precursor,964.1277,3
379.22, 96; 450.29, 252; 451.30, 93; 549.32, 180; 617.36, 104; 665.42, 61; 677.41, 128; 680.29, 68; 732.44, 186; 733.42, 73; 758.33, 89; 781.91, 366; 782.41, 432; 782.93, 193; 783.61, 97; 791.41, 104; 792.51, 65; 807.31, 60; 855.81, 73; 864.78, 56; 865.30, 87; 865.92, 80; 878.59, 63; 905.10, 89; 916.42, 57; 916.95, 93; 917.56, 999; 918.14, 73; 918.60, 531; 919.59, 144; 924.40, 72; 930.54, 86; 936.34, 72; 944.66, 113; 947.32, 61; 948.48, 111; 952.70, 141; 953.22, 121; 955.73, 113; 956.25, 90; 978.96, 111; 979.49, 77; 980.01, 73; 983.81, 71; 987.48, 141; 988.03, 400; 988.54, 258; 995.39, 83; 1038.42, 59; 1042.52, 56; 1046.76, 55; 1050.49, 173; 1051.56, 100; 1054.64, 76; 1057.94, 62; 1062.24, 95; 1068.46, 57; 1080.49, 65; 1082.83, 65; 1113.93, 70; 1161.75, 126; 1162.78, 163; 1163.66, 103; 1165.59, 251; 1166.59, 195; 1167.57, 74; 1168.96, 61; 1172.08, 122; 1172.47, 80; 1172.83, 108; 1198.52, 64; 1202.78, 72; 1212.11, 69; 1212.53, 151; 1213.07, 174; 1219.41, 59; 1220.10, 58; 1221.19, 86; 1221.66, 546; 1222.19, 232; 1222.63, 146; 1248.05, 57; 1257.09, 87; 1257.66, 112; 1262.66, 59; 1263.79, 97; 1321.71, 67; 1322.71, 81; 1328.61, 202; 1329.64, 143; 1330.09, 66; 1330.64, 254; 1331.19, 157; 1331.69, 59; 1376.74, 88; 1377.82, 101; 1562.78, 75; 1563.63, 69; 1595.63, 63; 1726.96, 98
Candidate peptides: {"[TMTpro]-NVVDGEPFTNWYDNGSNQVAFGR": "99%"}
Mods: a TMTpro tag on the N-terminus
Theoretical neutral mass: 2889.3643 Da
Precursor error: -1.0 ppm
Backbone bonds with an ion: 14 of 22
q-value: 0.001
Protein: Alpha-amylase (LOC713027, F7GYU4)
Protein positions: 414-436
Neutral mass: 2889.361 Da
Ion assignments: y3+ = 379.22, y4+ = 450.29, y4+ iso1 = 451.30, y5+ = 549.32, b3+ = 617.36, y6+ = 677.41, b4+ = 732.44, b4+ iso1 = 733.42, b11++ = 782.41, y7+ = 791.41, y7+ iso1 = 792.51, y15++ = 865.30, y8+ = 878.59, y9-H2O+ = 917.56, b16++ = 1050.49, b8+ or b18-H2O++ = 1162.78, b19-H2O++ = 1212.11, b19++ = 1221.19, b9+ = 1263.79, b21++ = 1330.09, b10+ = 1377.82, b12+ = 1726.96

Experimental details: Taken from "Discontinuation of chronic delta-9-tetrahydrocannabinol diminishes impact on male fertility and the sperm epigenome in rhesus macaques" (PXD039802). The biological source of the sample is Macaca mulatta. Sample conditions: run type: fraction series; material: seminal fluid; mixed conditions: pre-THC, moderate THC, heavy THC and post-discontinuation samples plus pooled reference. The peptides result from digestion with trypsin. Which instrument? Orbitrap Fusion. Fragments were measured at unit resolution, so match them within 0.5 m/z.